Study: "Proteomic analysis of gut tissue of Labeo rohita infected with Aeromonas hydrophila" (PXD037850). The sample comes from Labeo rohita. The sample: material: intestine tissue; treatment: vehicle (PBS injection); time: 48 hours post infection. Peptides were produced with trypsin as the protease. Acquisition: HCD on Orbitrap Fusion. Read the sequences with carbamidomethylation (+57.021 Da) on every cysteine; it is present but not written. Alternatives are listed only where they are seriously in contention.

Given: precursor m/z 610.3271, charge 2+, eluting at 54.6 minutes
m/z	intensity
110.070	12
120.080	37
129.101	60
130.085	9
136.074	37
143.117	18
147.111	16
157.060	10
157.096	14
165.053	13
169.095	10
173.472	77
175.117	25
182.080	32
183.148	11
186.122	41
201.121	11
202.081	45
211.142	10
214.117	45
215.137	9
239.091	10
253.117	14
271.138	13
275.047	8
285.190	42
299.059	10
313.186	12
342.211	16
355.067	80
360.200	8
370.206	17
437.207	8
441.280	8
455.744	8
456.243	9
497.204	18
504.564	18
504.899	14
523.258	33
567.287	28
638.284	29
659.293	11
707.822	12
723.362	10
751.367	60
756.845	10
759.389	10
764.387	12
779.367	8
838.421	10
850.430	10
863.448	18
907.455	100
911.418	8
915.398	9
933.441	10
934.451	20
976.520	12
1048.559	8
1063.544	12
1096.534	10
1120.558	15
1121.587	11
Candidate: VGGVGVIDYANR
How sure: confident
Mods: none
Formula: C53H86N16O17
Monoisotopic mass: 1218.6357 Da
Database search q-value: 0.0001
Taxon: Labeo rohita
Order taken from the database: A10-N11
Explained peaks: a2 129.101, imm Y 136.074, b2 157.096, y1 175.117, a3 186.122, b3 214.117, GGVG internal 271.138, a4 285.190, b4 313.186, a5 342.211, y3 360.200, b5 370.206, y4 523.258, y5 638.284, y6 751.367, y7 850.430, y8 907.455, y10 1063.544, y11 1120.558